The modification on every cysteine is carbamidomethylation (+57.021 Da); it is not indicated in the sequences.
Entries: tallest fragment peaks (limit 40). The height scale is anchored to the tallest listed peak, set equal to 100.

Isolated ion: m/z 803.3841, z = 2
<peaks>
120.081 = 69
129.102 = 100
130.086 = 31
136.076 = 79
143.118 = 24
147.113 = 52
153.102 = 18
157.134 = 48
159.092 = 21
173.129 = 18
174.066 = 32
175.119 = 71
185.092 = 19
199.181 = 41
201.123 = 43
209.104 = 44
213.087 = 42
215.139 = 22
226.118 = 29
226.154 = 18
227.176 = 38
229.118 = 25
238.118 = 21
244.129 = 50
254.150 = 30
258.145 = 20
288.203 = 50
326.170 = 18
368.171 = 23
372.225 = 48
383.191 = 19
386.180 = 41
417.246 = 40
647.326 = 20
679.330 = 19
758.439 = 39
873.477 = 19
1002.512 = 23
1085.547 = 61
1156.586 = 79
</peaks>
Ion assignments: y10-CH4SO (1156.586), y1 (175.119), imm F (120.081), y9-CH4SO (1085.547), y2 (288.203), b3 (386.180), y3 (417.246), y6 (758.439), b3-H2O (368.171), y8 (1002.512), y11-CH4SO^2 (647.326), y7 (873.477), y11^2 (679.330)
Top hit: FTHAM[+15.9949]EDLLDEIR (99%)
Formula: C69H108N18O24S; Error: +2.0 ppm; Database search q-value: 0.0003; Protein match: Chemotaxis protein CheA (cheA, F7IW68); Position in protein: 69-81; Organism: Treponema denticola; Precursor neutral mass: 1604.754 Da

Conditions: Derived from Treponema denticola ATCC 35405. Experimental condition: strain: ATCC 35405. Enzyme used for proteolysis: trypsin. Spectra were acquired on Q Exactive.